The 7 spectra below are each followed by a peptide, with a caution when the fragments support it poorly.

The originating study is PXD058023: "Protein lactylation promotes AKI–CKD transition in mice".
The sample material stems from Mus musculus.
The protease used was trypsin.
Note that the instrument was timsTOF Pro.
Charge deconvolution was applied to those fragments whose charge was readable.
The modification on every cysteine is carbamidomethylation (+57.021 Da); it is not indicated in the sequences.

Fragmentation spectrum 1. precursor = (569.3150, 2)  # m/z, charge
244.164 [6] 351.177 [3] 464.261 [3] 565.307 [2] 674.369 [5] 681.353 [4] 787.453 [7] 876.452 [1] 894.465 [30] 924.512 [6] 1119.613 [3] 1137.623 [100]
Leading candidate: GGVHLTK(hib)DPK [probable, 85%] / something unlisted [unlikely, 15%]
Mods: hydroxyisobutyrylation on K7
Chemical formula: C50H84N14O16
Cleavages seen: 5 of 9
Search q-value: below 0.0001
Stretches of unproven order: G1-V3, K7-D8, P9-K10
Marked peaks:
244.164 [6][y_2] 351.177 [3][b_4] 464.261 [3][b_5] 565.307 [2][b_6] 674.369 [5][y_5] 681.353 [4][unknown] 787.453 [7][y_6] 876.452 [1][b_8-H2O] 894.465 [30][b_8] 924.512 [6][y_7] 1119.613 [3][unknown] 1137.623 [100][parent]

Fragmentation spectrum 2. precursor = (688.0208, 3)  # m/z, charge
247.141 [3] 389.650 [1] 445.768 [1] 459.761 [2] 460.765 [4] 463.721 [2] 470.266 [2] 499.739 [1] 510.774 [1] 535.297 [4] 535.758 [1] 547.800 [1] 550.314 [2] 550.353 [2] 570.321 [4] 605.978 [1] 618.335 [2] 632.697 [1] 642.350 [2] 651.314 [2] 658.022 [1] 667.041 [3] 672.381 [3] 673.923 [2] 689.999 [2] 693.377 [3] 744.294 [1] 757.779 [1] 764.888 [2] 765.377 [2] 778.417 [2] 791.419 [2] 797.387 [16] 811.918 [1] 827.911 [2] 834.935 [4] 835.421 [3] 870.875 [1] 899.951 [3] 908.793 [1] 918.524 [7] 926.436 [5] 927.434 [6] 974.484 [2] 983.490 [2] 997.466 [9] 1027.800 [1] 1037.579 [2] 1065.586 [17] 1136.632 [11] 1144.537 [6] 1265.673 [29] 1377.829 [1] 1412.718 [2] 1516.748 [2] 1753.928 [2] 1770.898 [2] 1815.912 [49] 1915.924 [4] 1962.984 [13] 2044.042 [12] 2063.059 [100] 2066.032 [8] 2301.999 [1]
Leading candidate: VFFRPGK(hib)FAEFDQIM(ox)K [probable, 90%]
Mods: hydroxyisobutyrylation on K7 and oxidation on M15
Chemical formula: C98H144N22O25S
Cleavages seen: 11 of 15
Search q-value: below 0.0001
Stretches of unproven order: P5-K7, Q13-M15
Marked peaks:
247.141 [3][b_2] 389.650 [1][unknown] 445.768 [1][unknown] 459.761 [2][b_7^2] 460.765 [4][unknown] 463.721 [2][y_7^2] 470.266 [2][unknown] 499.739 [1][unknown] 510.774 [1][unknown] 535.297 [4][y_4] 535.758 [1][unknown] 547.800 [1][unknown] 550.314 [2][b_4] 550.353 [2][unknown] 570.321 [4][unknown] 605.978 [1][y_14^3] 618.335 [2][unknown] 632.697 [1][unknown] 642.350 [2][unknown] 651.314 [2][unknown] 658.022 [1][unknown] 667.041 [3][unknown] 672.381 [3][unknown] 673.923 [2][unknown] 689.999 [2][unknown] 693.377 [3][unknown] 744.294 [1][unknown] 757.779 [1][unknown] 764.888 [2][unknown] 765.377 [2][unknown] 778.417 [2][unknown] 791.419 [2][unknown] 797.387 [16][y_6] 811.918 [1][unknown] 827.911 [2][unknown] 834.935 [4][y_13^2] 835.421 [3][unknown] 870.875 [1][unknown] 899.951 [3][y_14-NH3^2] 908.793 [1][unknown] 918.524 [7][b_7] 926.436 [5][y_7] 927.434 [6][y_7 M+1] 974.484 [2][unknown] 983.490 [2][unknown] 997.466 [9][y_8] 1027.800 [1][unknown] 1037.579 [2][unknown] 1065.586 [17][b_8] 1136.632 [11][b_9] 1144.537 [6][y_9] 1265.673 [29][b_10] 1377.829 [1][unknown] 1412.718 [2][b_11] 1516.748 [2][unknown] 1753.928 [2][unknown] 1770.898 [2][unknown] 1815.912 [49][y_14] 1915.924 [4][b_15] 1962.984 [13][y_15] 2044.042 [12][unknown] 2063.059 [100][unknown] 2066.032 [8][unknown] 2301.999 [1][unknown]

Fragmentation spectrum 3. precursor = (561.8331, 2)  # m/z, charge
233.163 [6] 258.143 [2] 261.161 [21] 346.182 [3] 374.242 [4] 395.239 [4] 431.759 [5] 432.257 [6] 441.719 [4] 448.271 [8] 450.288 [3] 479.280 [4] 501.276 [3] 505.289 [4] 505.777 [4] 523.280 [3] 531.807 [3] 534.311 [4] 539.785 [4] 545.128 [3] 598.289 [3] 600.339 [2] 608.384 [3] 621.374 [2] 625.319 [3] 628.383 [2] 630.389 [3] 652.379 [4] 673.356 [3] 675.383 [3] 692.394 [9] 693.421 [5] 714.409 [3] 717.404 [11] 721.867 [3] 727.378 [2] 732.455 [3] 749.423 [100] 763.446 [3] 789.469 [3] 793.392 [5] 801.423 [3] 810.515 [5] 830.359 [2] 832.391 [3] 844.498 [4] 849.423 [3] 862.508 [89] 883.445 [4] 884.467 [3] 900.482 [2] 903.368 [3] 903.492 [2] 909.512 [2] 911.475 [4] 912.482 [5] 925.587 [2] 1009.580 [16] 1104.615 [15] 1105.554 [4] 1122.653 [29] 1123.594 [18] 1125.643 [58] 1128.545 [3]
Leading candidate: LFIGMISK(hib)K [likely, 75%] / LFIGMISKK(hib) [unlikely, 15%]
Too few site-determining ions to place the modification firmly.
Marked peaks (top candidate):
233.163 [6][a_2] 258.143 [2][unknown] 261.161 [21][b_2] 346.182 [3][unknown] 374.242 [4][b_3] 395.239 [4][unknown] 431.759 [5][y_7^2] 432.257 [6][unknown] 441.719 [4][unknown] 448.271 [8][y_3] 450.288 [3][unknown] 479.280 [4][unknown] 501.276 [3][unknown] 505.289 [4][y_8^2] 505.777 [4][unknown] 523.280 [3][unknown] 531.807 [3][unknown] 534.311 [4][unknown] 539.785 [4][unknown] 545.128 [3][unknown] 598.289 [3][unknown] 600.339 [2][unknown] 608.384 [3][unknown] 621.374 [2][unknown] 625.319 [3][unknown] 628.383 [2][unknown] 630.389 [3][unknown] 652.379 [4][unknown] 673.356 [3][unknown] 675.383 [3][b_6] 692.394 [9][y_5] 693.421 [5][unknown] 714.409 [3][unknown] 717.404 [11][unknown] 721.867 [3][unknown] 727.378 [2][unknown] 732.455 [3][unknown] 749.423 [100][y_6] 763.446 [3][unknown] 789.469 [3][unknown] 793.392 [5][unknown] 801.423 [3][unknown] 810.515 [5][unknown] 830.359 [2][unknown] 832.391 [3][unknown] 844.498 [4][y_7-H2O] 849.423 [3][unknown] 862.508 [89][y_7] 883.445 [4][unknown] 884.467 [3][unknown] 900.482 [2][unknown] 903.368 [3][unknown] 903.492 [2][unknown] 909.512 [2][unknown] 911.475 [4][unknown] 912.482 [5][unknown] 925.587 [2][unknown] 1009.580 [16][y_8] 1104.615 [15][unknown] 1105.554 [4][unknown] 1122.653 [29][parent] 1123.594 [18][unknown] 1125.643 [58][unknown] 1128.545 [3][unknown]

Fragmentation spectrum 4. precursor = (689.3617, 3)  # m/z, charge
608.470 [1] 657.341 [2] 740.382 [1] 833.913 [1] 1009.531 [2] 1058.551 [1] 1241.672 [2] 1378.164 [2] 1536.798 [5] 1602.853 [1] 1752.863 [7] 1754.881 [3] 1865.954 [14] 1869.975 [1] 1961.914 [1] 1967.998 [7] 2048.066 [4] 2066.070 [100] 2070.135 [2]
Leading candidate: VTLSEGPHHVALFK(hib)DSSR [unlikely, 35%] / something unlisted [likely, 65%]
Marked peaks:
608.470 [1][unknown] 657.341 [2][unknown] 740.382 [1][y_12^2] 833.913 [1][unknown] 1009.531 [2][y_8] 1058.551 [1][unknown] 1241.672 [2][b_12] 1378.164 [2][unknown] 1536.798 [5][y_13] 1602.853 [1][b_14] 1752.863 [7][y_15] 1754.881 [3][unknown] 1865.954 [14][y_16] 1869.975 [1][unknown] 1961.914 [1][unknown] 1967.998 [7][unknown] 2048.066 [4][unknown] 2066.070 [100][parent] 2070.135 [2][unknown]

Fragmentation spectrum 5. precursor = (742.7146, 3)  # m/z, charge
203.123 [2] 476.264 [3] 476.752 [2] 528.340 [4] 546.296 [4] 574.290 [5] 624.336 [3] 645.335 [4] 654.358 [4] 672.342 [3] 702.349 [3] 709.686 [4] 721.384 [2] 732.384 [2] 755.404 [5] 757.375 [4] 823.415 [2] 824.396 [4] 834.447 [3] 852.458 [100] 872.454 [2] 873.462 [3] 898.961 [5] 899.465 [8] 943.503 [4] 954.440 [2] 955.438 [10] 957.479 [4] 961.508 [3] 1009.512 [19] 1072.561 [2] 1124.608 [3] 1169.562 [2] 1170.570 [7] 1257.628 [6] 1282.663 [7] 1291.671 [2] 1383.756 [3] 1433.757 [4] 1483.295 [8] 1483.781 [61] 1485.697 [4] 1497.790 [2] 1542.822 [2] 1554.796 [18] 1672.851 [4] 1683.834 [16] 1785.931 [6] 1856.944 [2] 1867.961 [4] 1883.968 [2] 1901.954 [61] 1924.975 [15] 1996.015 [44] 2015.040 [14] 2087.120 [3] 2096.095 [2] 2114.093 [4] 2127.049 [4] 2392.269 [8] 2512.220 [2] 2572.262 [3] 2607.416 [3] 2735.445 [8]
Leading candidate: VMAGALEGDIFIGPK(hib)AEEHR [likely, 80%] / VMAGALEGDLFIGPK(hib)AEEHR [unlikely, 5%]
I/L variants: identical fragment masses.
Marked peaks (top candidate):
203.123 [2][a_2] 476.264 [3][unknown] 476.752 [2][y_7^2] 528.340 [4][unknown] 546.296 [4][unknown] 574.290 [5][unknown] 624.336 [3][unknown] 645.335 [4][unknown] 654.358 [4][unknown] 672.342 [3][b_7] 702.349 [3][unknown] 709.686 [4][unknown] 721.384 [2][unknown] 732.384 [2][unknown] 755.404 [5][unknown] 757.375 [4][unknown] 823.415 [2][unknown] 824.396 [4][unknown] 834.447 [3][unknown] 852.458 [100][unknown] 872.454 [2][unknown] 873.462 [3][unknown] 898.961 [5][y_15^2] 899.465 [8][y_15^2 M+1] 943.503 [4][unknown] 954.440 [2][unknown] 955.438 [10][unknown] 957.479 [4][b_10] 961.508 [3][unknown] 1009.512 [19][y_8] 1072.561 [2][unknown] 1124.608 [3][unknown] 1169.562 [2][unknown] 1170.570 [7][unknown] 1257.628 [6][unknown] 1282.663 [7][unknown] 1291.671 [2][unknown] 1383.756 [3][unknown] 1433.757 [4][unknown] 1483.295 [8][unknown] 1483.781 [61][unknown] 1485.697 [4][unknown] 1497.790 [2][y_12] 1542.822 [2][unknown] 1554.796 [18][y_13] 1672.851 [4][unknown] 1683.834 [16][y_14] 1785.931 [6][b_17] 1856.944 [2][unknown] 1867.961 [4][y_16] 1883.968 [2][unknown] 1901.954 [61][unknown] 1924.975 [15][y_17] 1996.015 [44][y_18] 2015.040 [14][unknown] 2087.120 [3][unknown] 2096.095 [2][unknown] 2114.093 [4][unknown] 2127.049 [4][y_19] 2392.269 [8][unknown] 2512.220 [2][unknown] 2572.262 [3][unknown] 2607.416 [3][unknown] 2735.445 [8][unknown]

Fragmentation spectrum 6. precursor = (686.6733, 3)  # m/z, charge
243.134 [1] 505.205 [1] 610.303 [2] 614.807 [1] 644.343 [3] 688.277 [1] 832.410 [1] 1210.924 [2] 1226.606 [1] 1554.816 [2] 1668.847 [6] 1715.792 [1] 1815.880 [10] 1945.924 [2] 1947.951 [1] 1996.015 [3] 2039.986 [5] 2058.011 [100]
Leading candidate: LEM(ox)DLK(hib)DLEAHIDTANK [possible, 40%] / something unlisted [possible, 60%]
Marked peaks:
243.134 [1][b_2] 505.205 [1][unknown] 610.303 [2][unknown] 614.807 [1][unknown] 644.343 [3][unknown] 688.277 [1][unknown] 832.410 [1][b_6] 1210.924 [2][unknown] 1226.606 [1][y_11] 1554.816 [2][unknown] 1668.847 [6][y_14] 1715.792 [1][unknown] 1815.880 [10][y_15] 1945.924 [2][unknown] 1947.951 [1][unknown] 1996.015 [3][unknown] 2039.986 [5][unknown] 2058.011 [100][parent]

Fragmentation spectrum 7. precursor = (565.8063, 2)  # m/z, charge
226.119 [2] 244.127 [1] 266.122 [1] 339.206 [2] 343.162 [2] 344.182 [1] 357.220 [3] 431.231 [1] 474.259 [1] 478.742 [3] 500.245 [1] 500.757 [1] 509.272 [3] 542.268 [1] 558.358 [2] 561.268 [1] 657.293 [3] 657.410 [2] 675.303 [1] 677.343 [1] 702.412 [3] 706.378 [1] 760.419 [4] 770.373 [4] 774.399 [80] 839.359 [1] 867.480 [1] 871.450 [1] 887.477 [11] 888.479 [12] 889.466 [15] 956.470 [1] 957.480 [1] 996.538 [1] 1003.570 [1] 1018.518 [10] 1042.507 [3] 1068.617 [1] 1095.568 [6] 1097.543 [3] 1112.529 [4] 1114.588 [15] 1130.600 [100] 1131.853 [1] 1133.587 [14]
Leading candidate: GSVLPNSDK(hib)K [unlikely, 35%] / GSVLPNSDKK(hib) [unlikely, 5%] / something unlisted [possible, 60%]
Too few site-determining ions to place the modification firmly.
Marked peaks (top candidate):
226.119 [2][b_3-H2O] 244.127 [1][b_3] 266.122 [1][unknown] 339.206 [2][b_4-H2O] 343.162 [2][unknown] 344.182 [1][unknown] 357.220 [3][b_4] 431.231 [1][unknown] 474.259 [1][unknown] 478.742 [3][unknown] 500.245 [1][unknown] 500.757 [1][unknown] 509.272 [3][unknown] 542.268 [1][unknown] 558.358 [2][unknown] 561.268 [1][unknown] 657.293 [3][unknown] 657.410 [2][unknown] 675.303 [1][unknown] 677.343 [1][y_5] 702.412 [3][unknown] 706.378 [1][unknown] 760.419 [4][unknown] 770.373 [4][b_8] 774.399 [80][y_6] 839.359 [1][unknown] 867.480 [1][unknown] 871.450 [1][unknown] 887.477 [11][y_7] 888.479 [12][y_7 M+1] 889.466 [15][unknown] 956.470 [1][unknown] 957.480 [1][unknown] 996.538 [1][unknown] 1003.570 [1][unknown] 1018.518 [10][unknown] 1042.507 [3][unknown] 1068.617 [1][unknown] 1095.568 [6][unknown] 1097.543 [3][unknown] 1112.529 [4][unknown] 1114.588 [15][unknown] 1130.600 [100][parent] 1131.853 [1][unknown] 1133.587 [14][unknown]